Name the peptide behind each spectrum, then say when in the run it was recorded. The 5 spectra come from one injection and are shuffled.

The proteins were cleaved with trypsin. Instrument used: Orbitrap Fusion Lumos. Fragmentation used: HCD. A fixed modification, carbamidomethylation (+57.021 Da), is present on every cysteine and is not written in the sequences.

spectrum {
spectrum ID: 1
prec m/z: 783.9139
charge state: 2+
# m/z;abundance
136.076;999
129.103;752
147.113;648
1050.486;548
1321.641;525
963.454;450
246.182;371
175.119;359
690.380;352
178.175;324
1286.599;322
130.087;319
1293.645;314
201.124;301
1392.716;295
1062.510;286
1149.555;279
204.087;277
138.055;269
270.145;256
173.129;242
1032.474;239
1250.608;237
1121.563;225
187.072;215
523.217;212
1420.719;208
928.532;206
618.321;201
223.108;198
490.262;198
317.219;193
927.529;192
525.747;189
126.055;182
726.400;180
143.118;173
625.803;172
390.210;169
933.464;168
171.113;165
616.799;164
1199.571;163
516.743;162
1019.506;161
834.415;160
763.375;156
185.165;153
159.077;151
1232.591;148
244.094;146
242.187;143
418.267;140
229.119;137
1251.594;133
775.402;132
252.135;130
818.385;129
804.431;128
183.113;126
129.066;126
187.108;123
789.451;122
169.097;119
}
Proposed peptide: DLNRYTAESVTAVK
Reliability: very high, 99%
Not ruled out: none
Peak identities:
ion	m/z
y1-H2O	129.103
y1-NH3	130.087
imm(Y)	136.076
int(AV-CO)	143.118
y1	147.113
int(SV-H2O)	169.097
int(AV)	171.113
int(SV)	187.108
a2	201.124
b2	229.119
y2	246.182
y3	317.219
y4	418.267
b9-H2O²⁺	516.743
b9²⁺	525.747
b11-H2O²⁺	616.799
b11²⁺	625.803
y13²⁺	726.400
b6	763.375
precursor-NH3²⁺	775.402
b7	834.415
b8	963.454
b9-H2O	1032.474
b9	1050.486
a10	1121.563
b10	1149.555
b11-H2O	1232.591
b11	1250.608
a12	1293.645
b12	1321.641
a13	1392.716
b13	1420.719
Recorded at 49.0 min

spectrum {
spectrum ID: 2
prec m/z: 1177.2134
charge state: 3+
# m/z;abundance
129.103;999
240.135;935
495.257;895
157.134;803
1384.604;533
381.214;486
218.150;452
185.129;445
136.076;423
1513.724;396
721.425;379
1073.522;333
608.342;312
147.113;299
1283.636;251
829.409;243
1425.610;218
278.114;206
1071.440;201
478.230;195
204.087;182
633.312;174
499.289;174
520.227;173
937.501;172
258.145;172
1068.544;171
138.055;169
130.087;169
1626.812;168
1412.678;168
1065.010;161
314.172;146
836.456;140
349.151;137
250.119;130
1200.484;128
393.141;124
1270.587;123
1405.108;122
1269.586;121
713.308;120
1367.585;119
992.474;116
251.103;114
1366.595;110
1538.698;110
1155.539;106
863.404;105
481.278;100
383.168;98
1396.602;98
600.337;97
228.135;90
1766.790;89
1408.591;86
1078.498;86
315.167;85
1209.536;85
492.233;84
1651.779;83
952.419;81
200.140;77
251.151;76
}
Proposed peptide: AIEKGTNDYYNDPNGNHLTESQMTDLINYAK
Reliability: very high, 99%
Not ruled out: none
Peak identities:
ion	m/z
y1-H2O	129.103
y1-NH3	130.087
imm(Y)	136.076
y1	147.113
a2	157.134
b2	185.129
y2-H2O	200.140
y2	218.150
int(IN)	228.135
int(EK-H2O)	240.135
int(YN-CO)	250.119
int(HL)	251.151
int(EK)	258.145
int(YN)	278.114
b3	314.172
int(EKG)	315.167
int(NYA)	349.151
y3	381.214
int(PNGN)	383.168
int(NDY)	393.141
y4-NH3	478.230
b5-H2O	481.278
y4	495.257
b5	499.289
int(PNGNH)	520.227
b6	600.337
y5	608.342
y11-H2O²⁺	633.312
y6	721.425
b8	829.409
y7	836.456
y8	937.501
b17²⁺	952.419
b9	992.474
y19-NH3²⁺	1065.010
y9	1068.544
y19²⁺	1073.522
b10	1155.539
b11	1269.586
b11 M+1	1270.587
y11	1283.636
b12-H2O	1366.595
b12-NH3	1367.585
b12	1384.604
b25-NH3²⁺	1396.602
b25²⁺	1405.108
y12	1412.678
y13	1513.724
y14	1626.812
Recorded at 68.9 min

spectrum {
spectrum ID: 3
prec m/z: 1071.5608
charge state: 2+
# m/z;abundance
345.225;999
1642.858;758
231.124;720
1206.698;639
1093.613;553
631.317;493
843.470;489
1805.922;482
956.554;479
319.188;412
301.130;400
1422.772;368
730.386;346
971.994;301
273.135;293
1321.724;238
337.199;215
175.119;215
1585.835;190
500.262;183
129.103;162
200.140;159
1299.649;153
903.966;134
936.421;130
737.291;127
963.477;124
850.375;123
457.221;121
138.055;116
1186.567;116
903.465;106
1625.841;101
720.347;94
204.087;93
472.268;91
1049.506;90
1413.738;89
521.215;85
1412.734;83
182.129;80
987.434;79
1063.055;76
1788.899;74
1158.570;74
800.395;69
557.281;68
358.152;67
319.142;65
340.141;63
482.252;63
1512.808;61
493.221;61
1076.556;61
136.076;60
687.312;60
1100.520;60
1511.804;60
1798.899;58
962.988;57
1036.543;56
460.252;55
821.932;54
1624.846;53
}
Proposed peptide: AKHYGYTDLHLLVGNDGLR
Reliability: very high, 99%
Not ruled out: none
Peak identities:
ion	m/z
imm(Y)	136.076
y1	175.119
b2-H2O	182.129
b2	200.140
int(HY-CO)	273.135
int(HY)	301.130
b3-H2O	319.188
b3	337.199
y3	345.225
int(HYG)	358.152
y4	460.252
a4	472.268
b4-H2O	482.252
b4	500.262
int(HYGY)	521.215
b5	557.281
y6	631.317
b6	720.347
y7	730.386
y15²⁺	821.932
y8	843.470
y16²⁺	903.465
y16²⁺ M+1	903.966
b8	936.421
y9	956.554
y17-H2O²⁺	962.988
y17-NH3²⁺	963.477
y17²⁺	971.994
b9	1049.506
precursor-NH3²⁺	1063.055
y10	1093.613
a10	1158.570
b10	1186.567
y11	1206.698
b11	1299.649
y12	1321.724
b12	1412.734
b12 M+1	1413.738
y13	1422.772
b13	1511.804
b13 M+1	1512.808
y14	1585.835
y15-H2O	1624.846
y15-NH3	1625.841
y15	1642.858
y16-NH3	1788.899
y16	1805.922
Recorded at 58.5 min

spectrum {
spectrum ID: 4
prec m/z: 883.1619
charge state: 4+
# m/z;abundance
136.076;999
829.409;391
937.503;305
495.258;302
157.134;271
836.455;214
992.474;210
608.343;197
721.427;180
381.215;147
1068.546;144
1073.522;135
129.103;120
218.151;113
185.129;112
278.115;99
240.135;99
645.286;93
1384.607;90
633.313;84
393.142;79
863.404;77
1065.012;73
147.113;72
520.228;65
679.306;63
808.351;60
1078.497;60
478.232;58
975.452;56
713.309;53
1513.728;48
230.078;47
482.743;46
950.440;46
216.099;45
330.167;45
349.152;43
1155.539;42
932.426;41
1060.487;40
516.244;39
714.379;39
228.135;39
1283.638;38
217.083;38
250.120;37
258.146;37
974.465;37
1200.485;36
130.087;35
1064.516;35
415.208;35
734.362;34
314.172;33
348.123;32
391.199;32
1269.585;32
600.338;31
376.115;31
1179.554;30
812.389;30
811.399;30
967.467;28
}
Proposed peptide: AIEKGTNDYYNDPNGNHLTESQMTDLINYAK
Reliability: very high, 99%
Not ruled out: none
Peak identities:
ion	m/z
y1-H2O	129.103
y1-NH3	130.087
imm(Y)	136.076
y1	147.113
a2	157.134
b2	185.129
int(TN)	216.099
int(ES)	217.083
y2	218.151
int(IN)	228.135
int(ND)	230.078
int(EK-H2O)	240.135
int(YN-CO)	250.120
int(EK)	258.146
int(YN)	278.115
b3	314.172
int(TDL)	330.167
int(MTD)	348.123
int(NYA)	349.152
y3	381.215
int(INY)	391.199
int(NDY)	393.142
b8²⁺	415.208
y4-NH3	478.232
y4	495.258
int(PNGNH)	520.228
b6	600.338
y5	608.343
y11-H2O²⁺	633.313
b7	714.379
y6	721.427
b8-H2O	811.399
b8-NH3	812.389
b8	829.409
y7	836.455
y8	937.503
b9-H2O	974.465
b9-NH3	975.452
b9	992.474
y19-H2O²⁺	1064.516
y19-NH3²⁺	1065.012
y9	1068.546
y19²⁺	1073.522
b10	1155.539
b11	1269.585
y11	1283.638
b12	1384.607
y13	1513.728
Recorded at 68.9 min

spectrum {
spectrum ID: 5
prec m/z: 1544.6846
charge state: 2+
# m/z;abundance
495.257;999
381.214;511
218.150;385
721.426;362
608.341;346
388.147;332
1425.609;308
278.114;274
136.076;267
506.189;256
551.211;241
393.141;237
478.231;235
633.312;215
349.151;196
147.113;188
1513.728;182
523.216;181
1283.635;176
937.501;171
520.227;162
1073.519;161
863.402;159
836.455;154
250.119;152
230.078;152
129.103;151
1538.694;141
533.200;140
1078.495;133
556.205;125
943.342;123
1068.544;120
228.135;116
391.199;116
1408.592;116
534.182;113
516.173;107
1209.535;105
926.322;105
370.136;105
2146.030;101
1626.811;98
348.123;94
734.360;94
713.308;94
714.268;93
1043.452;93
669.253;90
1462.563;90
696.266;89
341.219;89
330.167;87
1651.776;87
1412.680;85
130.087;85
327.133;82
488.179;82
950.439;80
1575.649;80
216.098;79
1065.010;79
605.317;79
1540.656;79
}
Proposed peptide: GTNDYYNDPNGNHLTESQMTDLINYAK
Reliability: very high, 99%
Not ruled out: none
Peak identities:
ion	m/z
y1-H2O	129.103
y1-NH3	130.087
imm(Y)	136.076
y1	147.113
int(TN)	216.098
y2	218.150
int(IN)	228.135
int(ND)	230.078
int(YN-CO)	250.119
int(YN)	278.114
int(YY)	327.133
int(TDL)	330.167
int(LIN)	341.219
int(MTD)	348.123
int(NYA)	349.151
b4-H2O	370.136
y3	381.214
b4	388.147
int(INY)	391.199
int(NDY)	393.141
y4-NH3	478.231
y4	495.257
int(PNGNH)	520.227
a5	523.216
b5-H2O	533.200
b5-NH3	534.182
b5	551.211
int(NDYY)	556.205
y5	608.341
int(PNGNHL)	633.312
b6-H2O	696.266
b6	714.268
y6	721.426
y7	836.455
b8-NH3	926.322
y8	937.501
b8	943.342
y19-NH3²⁺	1065.010
y9	1068.544
y19²⁺	1073.519
y11	1283.635
y12	1412.680
b13	1462.563
y13	1513.728
b14	1575.649
y14	1626.811
y19	2146.030
Recorded at 74.2 min